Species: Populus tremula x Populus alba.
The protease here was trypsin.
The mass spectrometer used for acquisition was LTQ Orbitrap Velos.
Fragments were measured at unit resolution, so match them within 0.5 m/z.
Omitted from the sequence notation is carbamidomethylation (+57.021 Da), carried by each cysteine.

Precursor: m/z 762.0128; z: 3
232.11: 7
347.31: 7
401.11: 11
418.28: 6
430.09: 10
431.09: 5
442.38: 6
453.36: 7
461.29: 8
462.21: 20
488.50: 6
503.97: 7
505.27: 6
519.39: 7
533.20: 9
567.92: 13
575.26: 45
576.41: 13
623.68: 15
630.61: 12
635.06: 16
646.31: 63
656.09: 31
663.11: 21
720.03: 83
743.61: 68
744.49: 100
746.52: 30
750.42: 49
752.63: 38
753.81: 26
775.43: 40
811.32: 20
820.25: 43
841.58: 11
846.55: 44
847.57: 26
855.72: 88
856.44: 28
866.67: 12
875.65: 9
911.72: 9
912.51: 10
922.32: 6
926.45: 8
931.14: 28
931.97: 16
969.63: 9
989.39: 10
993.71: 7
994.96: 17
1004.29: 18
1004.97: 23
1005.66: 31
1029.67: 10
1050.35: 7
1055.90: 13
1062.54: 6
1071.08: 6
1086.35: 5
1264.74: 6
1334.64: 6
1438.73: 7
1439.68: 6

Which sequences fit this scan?
LYM(+15.99)EARPM(+15.99)EDGLAEAIDDGR
Confidence in the match: firm
Other candidates: none found

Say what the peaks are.
y2 at 232.11 | y3 at 347.31 | y4 at 462.21 | y5 at 575.26 | y6 at 646.31 | y7 at 775.43 | y12++ at 630.61 | y14++ at 752.63 | y16++ at 866.67 | y17++ at 931.14 | y18++ at 1004.29 | b10++ at 635.06 | b11++ at 663.11 | b12 at 1438.73 | b12++ at 720.03 | b14++ at 820.25 | b15++ at 855.72 | b17++ at 969.63 | b19++ at 1055.90 | b13-H2O++ at 746.52 | b14-NH3++ or b14-H2O++ at 811.32 | y8 or b15-H2O++ at 846.55 | y5 iso1 at 576.41 | b12 iso1 at 1439.68

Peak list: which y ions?
y2, y3, y4, y5, y6, y7, y12, y14, y16, y17 and y18.